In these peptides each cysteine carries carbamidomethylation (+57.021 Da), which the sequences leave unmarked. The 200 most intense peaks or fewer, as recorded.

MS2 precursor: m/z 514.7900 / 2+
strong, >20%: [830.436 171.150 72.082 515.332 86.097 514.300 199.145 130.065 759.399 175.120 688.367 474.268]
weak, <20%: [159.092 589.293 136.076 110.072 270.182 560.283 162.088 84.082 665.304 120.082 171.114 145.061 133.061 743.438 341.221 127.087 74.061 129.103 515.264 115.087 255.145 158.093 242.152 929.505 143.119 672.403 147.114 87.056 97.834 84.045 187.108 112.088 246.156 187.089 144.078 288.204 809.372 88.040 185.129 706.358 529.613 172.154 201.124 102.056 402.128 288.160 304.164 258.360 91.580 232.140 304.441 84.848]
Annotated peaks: y1 175.120; y2 304.164; y4 474.268; y5 589.293; y6 688.367; y7 759.399; y8 830.436; y9 929.505; b2 199.145; b3 270.182; b4 341.221; y1-NH3 158.093; a2 171.150; int(VA-CO) 143.119; int(VA) 171.114; int(VAA) 242.152; immonium V 72.082; immonium E-H2O 84.045; immonium L/I 86.097; immonium D 88.040; immonium E 102.056; immonium R-NH3 112.088; a2 13C 172.154
Candidate sequences:
1) VVAAVDGIER: 0.99
PTMs: none
Elemental formula: C44H77N13O15
Calculated monoisotopic mass: 1027.5662 Da
Mass error: -0.7 ppm
Explained intensity: 59%
Cleavages seen: 8 of 9
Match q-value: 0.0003
Protein: tRNA-2-methylthio-N(6)-dimethylallyladenosine synthase (miaB, Q51470)
Species: Pseudomonas aeruginosa
Measured neutral mass: 1027.565 Da

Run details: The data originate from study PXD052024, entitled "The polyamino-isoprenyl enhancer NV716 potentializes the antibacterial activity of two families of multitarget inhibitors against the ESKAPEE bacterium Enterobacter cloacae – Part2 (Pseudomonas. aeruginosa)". Organism of origin: Pseudomonas aeruginosa BWHPSA046. Experimental condition: strain: PAO1; material: total cell lysate; extract: streptavidin enrichment of desthiobiotin-clicked proteins. The proteins underwent trypsin digestion. Tandem mass spectra were obtained on Q Exactive Plus. Peaks come from MaxQuant's processed lists, in which most multiply charged fragments are given as 1+.